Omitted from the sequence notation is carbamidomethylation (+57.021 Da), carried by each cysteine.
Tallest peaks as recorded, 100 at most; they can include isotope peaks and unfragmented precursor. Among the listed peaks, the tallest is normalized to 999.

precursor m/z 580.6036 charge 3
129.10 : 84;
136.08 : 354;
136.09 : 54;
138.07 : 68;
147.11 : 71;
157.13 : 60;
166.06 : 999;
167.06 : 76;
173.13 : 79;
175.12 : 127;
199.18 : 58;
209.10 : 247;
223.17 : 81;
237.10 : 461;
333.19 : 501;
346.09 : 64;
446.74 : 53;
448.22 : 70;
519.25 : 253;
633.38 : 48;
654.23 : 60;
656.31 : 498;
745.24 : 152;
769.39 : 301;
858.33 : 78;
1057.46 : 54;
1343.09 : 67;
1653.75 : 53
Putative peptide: [+27.9949]-HAYDDDLLIHADTGR
Probability: 85%
Also possible: other (15%)
PTMs: formylation on the N-terminus
Elemental formula: C74H110N22O27
Calculated monoisotopic mass: 1738.7911 Da
Precursor error: -1.2 ppm
Explained intensity: 84%
Bond coverage: 10 of 14
Protein: DUF8035 domain-containing protein (SMACR_01312, A0A8S8ZXL7)
Protein's organism: Sordaria macrospora
Neutral mass: 1738.789 Da
Residues the ladder does not order: Y3-D6, T13-G14
Marked peaks: 175.12 = y1; 333.19 = y3; 448.22 = y4; 519.25 = y5; 656.31 = y6; 769.39 = y7; 166.06 = b1; 237.10 = b2; 745.24 = b6; 858.33 = b7; 138.07 = a1; 209.10 = a2; 346.09 = internal DDD; 136.08 = imm Y; 167.06 = b1 iso1

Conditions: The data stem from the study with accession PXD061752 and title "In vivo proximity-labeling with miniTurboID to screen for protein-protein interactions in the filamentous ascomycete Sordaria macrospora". The sample under study is from Sordaria macrospora. Experimental condition: material: mycelium, biotin affinity-enriched proteins; medium: Biomalt maize medium. Proteolytic enzyme: trypsin. Acquisition was done on Q Exactive HF. Processing: isotope clusters collapsed and converted to charge 1; other peaks left as measured.